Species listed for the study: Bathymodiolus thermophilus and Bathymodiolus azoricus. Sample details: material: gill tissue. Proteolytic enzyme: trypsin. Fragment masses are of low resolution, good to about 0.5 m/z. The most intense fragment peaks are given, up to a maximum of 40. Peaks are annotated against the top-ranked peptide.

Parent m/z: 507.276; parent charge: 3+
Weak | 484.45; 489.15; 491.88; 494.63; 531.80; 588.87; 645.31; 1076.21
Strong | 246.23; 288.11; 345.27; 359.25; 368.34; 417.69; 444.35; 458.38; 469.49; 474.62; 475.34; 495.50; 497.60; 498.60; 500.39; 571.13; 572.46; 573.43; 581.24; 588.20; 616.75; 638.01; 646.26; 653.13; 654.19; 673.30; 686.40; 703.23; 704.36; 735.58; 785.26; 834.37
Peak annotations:
y2: 288.11
y3: 345.27
y4: 444.35
y5: 572.46
y6: 735.58
y6(2+): 368.34
y7: 834.37
y7(2+): 417.69
y9(2+): 531.80
y11(2+): 653.13
b4: 458.38
b6: 686.40
b7: 785.26
b11(2+): 616.75
b12(2+): 673.30
b10(2+) or y10(2+): 588.20
ID: SQELLDVYQVGLR, probability 99%
Explained intensity: 48%
Cleavages seen: 9 of 12